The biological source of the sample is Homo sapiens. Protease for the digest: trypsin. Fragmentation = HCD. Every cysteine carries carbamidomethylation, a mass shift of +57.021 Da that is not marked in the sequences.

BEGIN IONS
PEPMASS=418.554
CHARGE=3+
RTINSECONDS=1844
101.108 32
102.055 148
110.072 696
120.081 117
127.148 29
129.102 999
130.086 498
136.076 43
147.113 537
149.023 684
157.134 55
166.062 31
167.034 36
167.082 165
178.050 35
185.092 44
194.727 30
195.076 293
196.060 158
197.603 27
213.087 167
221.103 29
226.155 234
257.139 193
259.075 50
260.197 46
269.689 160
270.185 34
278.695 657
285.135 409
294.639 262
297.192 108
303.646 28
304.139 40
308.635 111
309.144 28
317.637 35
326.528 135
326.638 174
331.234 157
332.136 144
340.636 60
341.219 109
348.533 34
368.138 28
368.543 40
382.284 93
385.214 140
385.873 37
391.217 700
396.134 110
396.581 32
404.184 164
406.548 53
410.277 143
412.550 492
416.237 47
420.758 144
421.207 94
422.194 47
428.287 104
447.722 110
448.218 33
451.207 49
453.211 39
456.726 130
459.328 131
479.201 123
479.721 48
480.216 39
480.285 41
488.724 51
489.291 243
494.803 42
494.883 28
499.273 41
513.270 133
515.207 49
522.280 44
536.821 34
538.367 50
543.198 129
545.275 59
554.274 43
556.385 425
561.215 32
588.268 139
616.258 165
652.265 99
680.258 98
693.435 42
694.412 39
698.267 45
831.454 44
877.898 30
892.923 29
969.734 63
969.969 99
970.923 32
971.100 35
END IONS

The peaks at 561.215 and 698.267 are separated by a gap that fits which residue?
Taking the difference yields 137.052, in agreement with histidine (H), residue mass 137.059.

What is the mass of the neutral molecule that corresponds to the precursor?
1252.640 Da; that is (m/z − 1.00728) times 3.

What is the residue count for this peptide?
10 amino acid residues.

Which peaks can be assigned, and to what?
147.113 [y1 +K] | 260.197 [y2 +L] | 331.234 [y3 +A] | 459.328 [y4 +K] | 556.385 [y5 +P] | 278.695 [y5++] | 693.435 [y6 +H] | 420.758 [y7++ +F] | 489.291 [y8++ +H] | 326.528 [y8+++] | 561.215 [b4] | 698.267 [b5 +H] | 554.274 [b9++] | 129.102 [y1-H2O] | 130.086 [y1-NH3] | 270.185 [y5-NH3++] | 213.087 [b2-CH4SO] | 259.075 [b2-H2O] | 396.134 [b3-H2O] | 543.198 [b4-H2O] | 680.258 [b5-H2O] | 340.636 [b5-H2O++] | 453.211 [b7-H2O++] | 488.724 [b8-H2O++] | 545.275 [b9-H2O++] | 102.055 [a1] | 412.550 [p-H2O+++] | 297.192 [PKA internal] | 410.277 [PKAL internal] | 422.194 [HFH internal] | 101.108 [imm K] | 110.072 [imm H] | 120.081 [imm F]

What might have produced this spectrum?
EM[Oxidation]HFHPKALK
Chance of being right: 0.99